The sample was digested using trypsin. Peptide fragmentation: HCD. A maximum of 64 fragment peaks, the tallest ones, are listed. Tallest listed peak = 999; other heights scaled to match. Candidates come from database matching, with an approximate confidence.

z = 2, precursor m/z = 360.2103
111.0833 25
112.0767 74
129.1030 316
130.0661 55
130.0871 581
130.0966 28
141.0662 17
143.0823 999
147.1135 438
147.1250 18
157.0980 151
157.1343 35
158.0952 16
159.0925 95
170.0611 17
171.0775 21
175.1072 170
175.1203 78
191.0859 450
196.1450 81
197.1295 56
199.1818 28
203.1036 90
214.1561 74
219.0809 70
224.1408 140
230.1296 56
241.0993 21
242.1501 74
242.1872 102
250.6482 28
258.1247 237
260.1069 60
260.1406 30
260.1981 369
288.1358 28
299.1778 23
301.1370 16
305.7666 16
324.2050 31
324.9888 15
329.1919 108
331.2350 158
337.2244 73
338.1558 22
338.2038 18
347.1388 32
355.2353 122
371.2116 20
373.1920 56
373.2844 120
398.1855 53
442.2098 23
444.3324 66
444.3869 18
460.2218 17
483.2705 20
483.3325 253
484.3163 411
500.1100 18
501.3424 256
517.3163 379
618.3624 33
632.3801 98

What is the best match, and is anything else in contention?
SMQLLK [0.99]

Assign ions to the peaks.
130.0871 [y1-NH3] | 191.0859 [a2] | 147.1135 [y1] | 484.3163 [y4-NH3] | 260.1981 [y2] | 129.1030 [y1-H2O] | 501.3424 [y4] | 483.3325 [y4-H2O] | 355.2353 [internal-QLL] | 373.2844 [y3] | 242.1872 [y2-H2O] | 632.3801 [y5] | 219.0809 [b2] | 373.1920 [internal-MQL] | 347.1388 [b3] | 442.2098 [b4-H2O] | 460.2218 [b4]